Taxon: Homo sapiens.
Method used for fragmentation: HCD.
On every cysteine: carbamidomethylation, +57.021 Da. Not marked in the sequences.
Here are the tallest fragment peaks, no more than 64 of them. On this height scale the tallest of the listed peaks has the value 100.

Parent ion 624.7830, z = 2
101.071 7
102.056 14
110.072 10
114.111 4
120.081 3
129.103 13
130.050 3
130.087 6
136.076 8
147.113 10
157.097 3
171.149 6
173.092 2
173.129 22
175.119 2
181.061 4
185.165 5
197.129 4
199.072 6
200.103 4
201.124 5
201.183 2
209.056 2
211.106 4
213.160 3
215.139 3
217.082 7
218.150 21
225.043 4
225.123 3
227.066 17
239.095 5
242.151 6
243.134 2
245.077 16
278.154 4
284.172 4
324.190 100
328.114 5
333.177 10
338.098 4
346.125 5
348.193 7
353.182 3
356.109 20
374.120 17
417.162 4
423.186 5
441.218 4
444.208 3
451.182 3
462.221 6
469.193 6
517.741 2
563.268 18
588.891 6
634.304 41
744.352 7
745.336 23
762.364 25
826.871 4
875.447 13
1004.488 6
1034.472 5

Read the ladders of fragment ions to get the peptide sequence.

For precursor m/z 624.7830 and charge 2+: neutral mass 1247.551 Da.

y series, read from the C-terminus, starting from water plus a proton (19.018):
y1 147.113: +128.095 = K
y2 218.150: +71.037 = A
y3 333.177: +115.027 = D
y4 462.221: +129.044 = E
y5 563.268: +101.047 = T
y6 634.304: +71.036 = A
y7 762.364: +128.060 = Q
y8 875.447: +113.083 = L/I
y9 1004.488: +129.041 = E
Remainder from the last y ion to MH+: 244.07 = a gap consistent with D + E, or M(+15.99) + P

Take a proton (1.007) as the start and read the b series from the N-terminus:
b2 245.077: +244.070 = a gap consistent with D + E, or M(+15.99) + P
b3 374.120: +129.043 = E

Putting the steps together: <244.070>ELQATEDAK. This is not a full sequence. Mass does not tell L from I, so L stands for either.

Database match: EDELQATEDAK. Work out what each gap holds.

244.070 Da is ED, whose residues add up to 244.070.
Peptide mass: 1247.552 Da (calculated).

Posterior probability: 0.99
Fragment matches:
101.071 immonium Q
102.056 a1
129.103 y1-18
130.087 y1-17
147.113 y1
173.092 int. AT
200.103 int. QA
201.124 y2-17
215.139 int. EL-28
217.082 a2
218.150 y2
225.123 int. EL-18
227.066 b2-18
242.151 int. LQ
243.134 int. EL
245.077 b2
333.177 y3
346.125 a3
356.109 b3-18
374.120 b3
417.162 int. ATED
444.208 y4-18
462.221 y4
469.193 b4-18
563.268 y5
634.304 y6
744.352 y7-18
745.336 y7-17
762.364 y7
875.447 y8
1004.488 y9